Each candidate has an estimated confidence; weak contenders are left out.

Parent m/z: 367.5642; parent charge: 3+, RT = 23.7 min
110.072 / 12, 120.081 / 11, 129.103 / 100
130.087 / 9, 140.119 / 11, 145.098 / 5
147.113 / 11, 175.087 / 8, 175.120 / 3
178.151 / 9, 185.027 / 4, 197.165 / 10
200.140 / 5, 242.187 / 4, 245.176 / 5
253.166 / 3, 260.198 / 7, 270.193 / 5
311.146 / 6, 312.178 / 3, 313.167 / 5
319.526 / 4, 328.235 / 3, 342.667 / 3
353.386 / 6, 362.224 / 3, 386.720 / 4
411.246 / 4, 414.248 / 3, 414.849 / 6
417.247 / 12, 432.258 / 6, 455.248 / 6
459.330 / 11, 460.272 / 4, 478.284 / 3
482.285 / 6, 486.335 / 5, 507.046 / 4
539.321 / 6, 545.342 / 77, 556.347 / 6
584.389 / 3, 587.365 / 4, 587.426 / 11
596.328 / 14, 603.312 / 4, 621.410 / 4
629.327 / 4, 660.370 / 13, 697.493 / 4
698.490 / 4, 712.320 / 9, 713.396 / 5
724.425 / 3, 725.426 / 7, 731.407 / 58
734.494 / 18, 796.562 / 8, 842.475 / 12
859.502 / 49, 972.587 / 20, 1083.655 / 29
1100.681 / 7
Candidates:
#1 KIKADLREK, confident
Bonds covered: 7 of 8 | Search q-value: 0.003 | Source protein: Desmoplakin (DSP, P15924) | Location: 237-245 | Neutral mass: 1099.671 Da
Ion assignments:
110.072 / 12 = ?, 120.081 / 11 = ?, 129.103 / 100 = y_1-H2O
130.087 / 9 = y_1-NH3, 140.119 / 11 = ?, 145.098 / 5 = ?
147.113 / 11 = y_1, 175.087 / 8 = ?, 175.120 / 3 = ?
178.151 / 9 = ?, 185.027 / 4 = ?, 197.165 / 10 = ?
200.140 / 5 = ?, 242.187 / 4 = b_2, 245.176 / 5 = ?
253.166 / 3 = ?, 260.198 / 7 = ?, 270.193 / 5 = ?
311.146 / 6 = ?, 312.178 / 3 = ?, 313.167 / 5 = ?
319.526 / 4 = ?, 328.235 / 3 = ?, 342.667 / 3 = ?
353.386 / 6 = ?, 362.224 / 3 = ?, 386.720 / 4 = ?
411.246 / 4 = ?, 414.248 / 3 = y_3-H2O, 414.849 / 6 = ?
417.247 / 12 = ?, 432.258 / 6 = y_3, 455.248 / 6 = ?
459.330 / 11 = ?, 460.272 / 4 = ?, 478.284 / 3 = y_8-NH3++
482.285 / 6 = ?, 486.335 / 5 = ?, 507.046 / 4 = ?
539.321 / 6 = b_5-NH3, 545.342 / 77 = y_4, 556.347 / 6 = b_5
584.389 / 3 = ?, 587.365 / 4 = ?, 587.426 / 11 = ?
596.328 / 14 = ?, 603.312 / 4 = ?, 621.410 / 4 = ?
629.327 / 4 = ?, 660.370 / 13 = y_5, 697.493 / 4 = ?
698.490 / 4 = ?, 712.320 / 9 = ?, 713.396 / 5 = y_6-H2O
724.425 / 3 = ?, 725.426 / 7 = ?, 731.407 / 58 = y_6
734.494 / 18 = ?, 796.562 / 8 = ?, 842.475 / 12 = y_7-NH3
859.502 / 49 = y_7, 972.587 / 20 = y_8, 1083.655 / 29 = ?
1100.681 / 7 = p

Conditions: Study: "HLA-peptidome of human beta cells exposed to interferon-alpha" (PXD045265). Organism: Homo sapiens. Immunopeptidomics of the human ECN90 beta-cell line, resting or exposed to interferon-alpha, to see how the cytokine changes the HLA class I peptide repertoire. Only interferon-alpha-treated runs are present in this subset, with biological replicates split into odd and even HPLC fractions. Recorded for this sample: strain: ECN90 beta-cell line; material: pancreatic beta cells; treatment: interferon-alpha; fraction: even HPLC fractions pool. No enzymatic digestion preceded the measurement of these peptides. The instrument was Q Exactive HF.